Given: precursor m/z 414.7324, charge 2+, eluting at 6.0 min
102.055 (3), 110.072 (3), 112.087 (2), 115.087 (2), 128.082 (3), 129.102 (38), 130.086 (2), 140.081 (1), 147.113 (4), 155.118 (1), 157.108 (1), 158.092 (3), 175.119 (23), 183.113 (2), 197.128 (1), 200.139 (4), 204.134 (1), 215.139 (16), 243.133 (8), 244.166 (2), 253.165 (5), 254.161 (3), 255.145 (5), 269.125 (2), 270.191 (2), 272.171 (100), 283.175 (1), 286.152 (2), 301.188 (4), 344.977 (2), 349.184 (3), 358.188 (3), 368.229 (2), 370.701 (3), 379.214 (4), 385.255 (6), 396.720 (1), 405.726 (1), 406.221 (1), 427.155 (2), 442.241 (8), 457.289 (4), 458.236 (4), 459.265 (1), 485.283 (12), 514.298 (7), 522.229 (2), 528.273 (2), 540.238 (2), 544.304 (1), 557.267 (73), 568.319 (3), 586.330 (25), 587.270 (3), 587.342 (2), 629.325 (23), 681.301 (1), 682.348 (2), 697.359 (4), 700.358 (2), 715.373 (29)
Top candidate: LEERPGK
Estimated confidence: very strong, 99%
PTMs: none | Formula: C35H61N11O12 | Calculated mass: 827.4501 Da | Error: +0.2 ppm | Explained intensity: 32% | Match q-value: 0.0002 | Residues the ladder does not order: none
Fragment matches:
mz,ion
102.06,Imm-E
112.09,Imm-R-17
129.10,y1-18
130.09,y1-17
147.11,y1
204.13,y2
215.14,a2
243.13,b2
283.18,y3-18
301.19,y3
349.18,y6-18^2
358.19,y6^2
405.73,p-18^2
406.22,p-17^2
457.29,y4
528.27,b4
568.32,y5-18
586.33,y5
682.35,b6
697.36,y6-18
715.37,y6

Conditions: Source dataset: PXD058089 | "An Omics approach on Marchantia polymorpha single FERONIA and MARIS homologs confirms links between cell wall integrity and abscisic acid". Sample species: Marchantia polymorpha. The sample: run type: fraction series; material: thallus with rhizoids; pooled conditions: Tak-1, Tak-2, Mpfer-1, Mpmri-1; extract: strong cation exchange fractionation; fraction: SCX fraction 8. The protease used was trypsin. Instrument: Q Exactive Plus; fragmentation: HCD.